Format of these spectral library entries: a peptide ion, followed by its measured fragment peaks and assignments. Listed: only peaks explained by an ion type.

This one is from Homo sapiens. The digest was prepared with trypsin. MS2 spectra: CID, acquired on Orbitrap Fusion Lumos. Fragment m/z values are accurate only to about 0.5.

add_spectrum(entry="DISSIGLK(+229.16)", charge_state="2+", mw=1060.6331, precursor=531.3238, mass=[201.1, 229.1, 316.2, 376.3, 377.3, 403.2, 417.4, 488.3, 489.4, 490.4, 498.3, 499.3, 516.2, 517.2, 522.4, 546.4, 547.4, 555.2, 556.2, 573.2, 574.2, 659.5, 660.4, 668.3, 669.3, 686.3, 687.3, 746.5, 747.5, 833.5, 834.6], I=[43, 50, 38, 597, 63, 27, 199, 45, 220, 33, 464, 91, 315, 57, 129, 1000, 179, 48, 15, 112, 25, 104, 18, 133, 26, 232, 45, 58, 16, 71, 13], assignment=["a2", "b2", "b3", "y1", "y1+i", "b4", "y6^2", "a5", "y2", "y2+i", "b5-H2O", "b5-H2O+i", "b5", "b5+i", "prec-H2O^2", "y3", "y3+i", "b6-H2O", "b6-H2O+i", "b6", "b6+i", "y4", "y4+i", "b7-H2O", "b7-H2O+i", "b7", "b7+i", "y5", "y5+i", "y6", "y6+i"])
Est. probability: 0.99

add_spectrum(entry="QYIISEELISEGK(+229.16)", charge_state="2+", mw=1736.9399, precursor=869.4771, mass=[376.3, 405.2, 433.3, 434.2, 501.3, 518.3, 562.4, 563.2, 649.4, 650.3, 716.4, 762.5, 763.4, 845.5, 846.4, 857.6, 860.6, 875.5, 876.6, 958.5, 959.5, 960.7, 976.6, 977.5, 1004.6, 1005.8, 1071.7, 1072.6, 1073.6, 1089.6, 1090.6, 1133.7, 1158.7, 1159.6, 1176.7, 1177.7, 1202.7, 1220.8, 1221.8, 1287.7, 1305.7, 1333.8, 1362.9, 1446.9], I=[127, 63, 554, 29, 47, 59, 281, 25, 1000, 76, 27, 270, 36, 55, 57, 42, 261, 72, 27, 107, 127, 32, 197, 60, 130, 57, 121, 172, 29, 439, 101, 97, 29, 30, 151, 25, 26, 266, 57, 222, 96, 113, 50, 28], assignment=["y1", "b3", "y2", "y2+i", "b4-NH3", "b4", "y3", "y3+i", "y4", "y4+i", "b6-H2O", "y5", "y5+i", "b7-H2O", "b7-NH3", "y6-H2O", "prec-H2O^2", "y6", "y6+i", "b8-H2O", "b8-NH3", "b8-NH3+i", "b8", "b8+i", "y7", "y7+i", "b9-H2O", "b9-NH3", "b9-NH3+i", "b9", "b9+i", "y8", "b10-H2O", "b10-NH3", "b10", "b10+i", "y9-H2O", "y9", "y9+i", "b11-H2O", "b11", "y10", "b12", "y11"])
Est. probability: 0.99

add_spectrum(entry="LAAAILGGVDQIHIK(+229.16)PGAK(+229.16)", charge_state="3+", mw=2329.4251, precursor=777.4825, mass=[327.1, 376.3, 440.3, 447.2, 479.8, 601.3, 602.2, 605.0, 661.4, 667.5, 668.9, 716.3, 725.4, 832.4, 861.1, 865.7, 889.6, 946.1, 958.6, 978.4, 1002.7, 1372.8], I=[38, 139, 66, 52, 120, 234, 35, 142, 82, 61, 103, 113, 169, 116, 394, 378, 1000, 555, 83, 217, 126, 39], assignment=["b4", "y1", "b5", "y2", "y5^2", "y4", "y4+i", "y7^2", "y8^2", "b8", "y15^3", "y17^3", "y9^2", "y11^2", "y12^2", "b15^2", "y13^2", "y14^2", "y5", "b18^2", "y15^2", "b14"])
Est. probability: 0.99

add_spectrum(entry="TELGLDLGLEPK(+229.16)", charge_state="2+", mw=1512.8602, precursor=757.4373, mass=[376.3, 473.3, 474.3, 486.4, 584.4, 602.4, 603.4, 611.4, 629.3, 642.4, 715.5, 716.4, 724.4, 742.5, 743.6, 772.5, 773.6, 781.4, 799.5, 800.4, 868.5, 885.6, 886.6, 894.5, 895.5, 912.5, 913.5, 1000.6, 1023.6, 1024.6, 1041.6, 1042.6, 1170.6], I=[55, 1000, 47, 22, 58, 302, 30, 44, 82, 104, 89, 21, 86, 84, 37, 246, 66, 34, 87, 28, 28, 105, 26, 80, 25, 211, 37, 158, 164, 46, 578, 115, 31], assignment=["y1", "y2", "y2+i", "a5", "y3-H2O", "y3", "y3+i", "b6-H2O", "b6", "y10^2", "y4", "y4+i", "b7-H2O", "b7", "b7+i", "y5", "y5+i", "b8-H2O", "b8", "b8+i", "y6-NH3", "y6", "y6+i", "b9-H2O", "b9-H2O+i", "b9", "b9+i", "y7", "b10-H2O", "b10-H2O+i", "b10", "b10+i", "y9"])
Est. probability: 0.99